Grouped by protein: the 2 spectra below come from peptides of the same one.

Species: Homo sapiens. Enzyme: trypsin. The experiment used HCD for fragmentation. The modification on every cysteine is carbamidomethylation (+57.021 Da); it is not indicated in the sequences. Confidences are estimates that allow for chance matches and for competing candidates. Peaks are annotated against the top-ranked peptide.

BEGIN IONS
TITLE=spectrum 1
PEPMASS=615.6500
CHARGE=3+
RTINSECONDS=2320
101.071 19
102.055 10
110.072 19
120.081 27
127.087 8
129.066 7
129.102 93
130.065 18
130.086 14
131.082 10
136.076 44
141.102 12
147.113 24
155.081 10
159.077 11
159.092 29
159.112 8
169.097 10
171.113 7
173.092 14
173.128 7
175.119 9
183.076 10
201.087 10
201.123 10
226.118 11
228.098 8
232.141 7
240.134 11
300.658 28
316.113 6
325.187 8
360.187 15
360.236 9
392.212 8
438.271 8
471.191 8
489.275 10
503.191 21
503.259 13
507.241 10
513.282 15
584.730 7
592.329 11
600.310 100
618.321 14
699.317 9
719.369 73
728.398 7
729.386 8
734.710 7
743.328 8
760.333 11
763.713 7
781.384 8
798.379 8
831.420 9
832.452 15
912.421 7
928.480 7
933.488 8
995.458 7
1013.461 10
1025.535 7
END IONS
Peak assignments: 102.055 immonium E | 120.081 immonium F | 175.119 y1 | 232.141 y2 | 300.658 y5-H2O++ | 360.187 y6++ | 360.236 y3 | 489.275 y4 | 507.241 b8++ | 600.310 y5-H2O | 618.321 y5 | 699.317 b5 | 719.369 y6 | 798.379 b6 | 832.452 y7 | 912.421 b7 | 933.488 y8 | 995.458 b8-H2O
ID: KFFEM(ox)VNTITEEKGR, probability 0.90

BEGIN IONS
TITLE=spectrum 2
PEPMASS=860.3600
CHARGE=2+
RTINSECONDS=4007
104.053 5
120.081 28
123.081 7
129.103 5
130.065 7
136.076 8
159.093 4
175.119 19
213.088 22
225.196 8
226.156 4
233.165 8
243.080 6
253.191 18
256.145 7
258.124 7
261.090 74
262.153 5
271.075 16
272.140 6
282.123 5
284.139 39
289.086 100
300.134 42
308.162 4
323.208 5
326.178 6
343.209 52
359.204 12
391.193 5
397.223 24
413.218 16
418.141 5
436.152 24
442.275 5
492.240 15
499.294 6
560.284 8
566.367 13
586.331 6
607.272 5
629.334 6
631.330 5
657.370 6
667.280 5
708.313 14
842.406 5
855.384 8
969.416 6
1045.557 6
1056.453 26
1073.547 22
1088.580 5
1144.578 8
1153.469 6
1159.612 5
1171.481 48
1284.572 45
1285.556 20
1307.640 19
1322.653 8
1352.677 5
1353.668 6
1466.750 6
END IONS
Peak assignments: 104.053 immonium M | 120.081 immonium F | 175.119 y1 | 261.090 a2 | 262.153 y2 | 271.075 b2-H2O | 289.086 b2 | 391.193 y3 | 418.141 b3-H2O | 436.152 b3 | 492.240 y4 | 607.272 y5 | 708.313 y6 | 855.384 y7 | 969.416 y8 | 1056.453 y9 | 1153.469 y10-H2O | 1171.481 y10 | 1284.572 y11
ID: (ac)-DMFLDSNFTDTESR, probability 0.99

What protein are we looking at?
Mitogen-activated protein kinase kinase kinase 5 (MAP3K5, Q99683).

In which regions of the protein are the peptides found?
DMFLDSNFTDTESR (399-412), KFFEMVNTITEEKGR (645-659).

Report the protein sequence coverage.
2% of the sequence (29 out of 1374 residues).